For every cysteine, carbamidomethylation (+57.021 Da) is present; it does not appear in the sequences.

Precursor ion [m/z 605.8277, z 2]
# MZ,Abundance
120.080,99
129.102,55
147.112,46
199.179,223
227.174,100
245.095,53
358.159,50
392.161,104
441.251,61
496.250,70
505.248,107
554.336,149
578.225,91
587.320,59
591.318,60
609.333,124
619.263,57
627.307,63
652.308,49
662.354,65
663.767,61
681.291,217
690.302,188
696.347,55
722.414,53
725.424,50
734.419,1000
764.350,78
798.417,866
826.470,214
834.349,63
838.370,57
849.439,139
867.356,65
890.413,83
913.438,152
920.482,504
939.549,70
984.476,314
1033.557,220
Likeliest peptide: ILADPM(ox)FLFK 99%
Modified residues: oxidation on M6; Chemical formula: C59H91N11O14S; Theoretical neutral mass: 1209.6468 Da; Precursor mass error: -4.9 ppm; Explained intensity: 64%; Backbone bonds with an ion: 5 of 9; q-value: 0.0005
Interpreted peaks: 147.11: y1 | 554.34: y4 | 798.42: y6 | 913.44: y7 | 984.48: y8 | 227.17: b2 | 129.10: y1-H2O | 734.42: y6-CH4SO | 849.44: y7-CH4SO | 920.48: y8-CH4SO | 199.18: a2 | 392.16: internal PM(ox)F | 505.25: internal PM(ox)FL | 652.31: internal PM(ox)FLF | 120.08: F immonium

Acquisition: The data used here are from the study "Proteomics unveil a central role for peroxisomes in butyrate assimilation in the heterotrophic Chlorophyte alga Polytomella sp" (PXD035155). Sample organism: Polytomella sp. SAG 198.80. Sample details: strain: SAG 198.80; material: cells; medium: HAP medium with acetate (1 gC/L); time: exponential growth phase. The proteins underwent trypsin digestion. The measurements were made on Q Exactive HF.